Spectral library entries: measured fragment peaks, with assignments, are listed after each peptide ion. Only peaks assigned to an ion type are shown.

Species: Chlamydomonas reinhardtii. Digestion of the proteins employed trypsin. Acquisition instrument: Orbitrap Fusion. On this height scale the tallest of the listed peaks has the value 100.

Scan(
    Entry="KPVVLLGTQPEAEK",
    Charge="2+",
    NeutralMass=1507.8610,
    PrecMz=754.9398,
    peak_list={859.413: (100.00, "y8"), 573.288: (98.26, "y5"), 1085.567: (64.94, "y10"), 972.490: (58.03, "y9"), 1184.638: (32.72, "y11"), 650.457: (26.28, "b6"), 296.197: (24.72, "int. PVV"), 424.292: (22.63, "b4"), 129.103: (21.17, "y1-H2O"), 307.212: (21.08, "b3-H2O"), 226.154: (20.60, "b2"), 347.196: (19.87, "y3"), 197.129: (17.68, "int. PV")}
)
Confidence in the match: high

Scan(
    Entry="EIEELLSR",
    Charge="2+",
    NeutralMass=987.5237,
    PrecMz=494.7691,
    peak_list={175.119: (100.00, "y1"), 215.139: (59.01, "a2"), 86.097: (58.46, "immonium L/I"), 746.403: (48.10, "y6"), 262.151: (37.00, "y2"), 488.318: (36.46, "y4"), 375.235: (35.82, "y3"), 617.358: (35.70, "y5"), 102.055: (34.52, "a1"), 259.092: (21.04, "int. EE"), 173.128: (18.53, "int. LS-CO"), 225.123: (18.49, "b2-H2O"), 354.164: (18.18, "b3-H2O"), 728.385: (16.75, "y6-H2O"), 84.045: (15.36, "immonium E-H2O"), 243.135: (12.03, "b2"), 158.092: (8.18, "y1-NH3"), 201.124: (8.09, "int. LS"), 241.081: (7.64, "int. EE-H2O"), 599.347: (6.20, "y5-H2O"), 112.087: (4.31, "immonium R-NH3")}
)
Confidence in the match: high

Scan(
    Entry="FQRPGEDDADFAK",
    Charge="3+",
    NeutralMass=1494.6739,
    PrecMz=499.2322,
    peak_list={120.081: (100.00, "immonium F"), 129.102: (19.34, "y1-H2O"), 147.112: (18.21, "y1"), 666.303: (16.24, "y6"), 130.086: (11.84, "y1-NH3"), 218.149: (11.51, "y2"), 365.219: (9.08, "y3"), 1131.478: (4.50, "b10"), 551.281: (3.92, "y5"), 610.774: (3.85, "y11++"), 674.809: (3.22, "y12++"), 432.235: (2.89, "b3"), 200.139: (2.67, "y2-H2O")}
)
Confidence in the match: high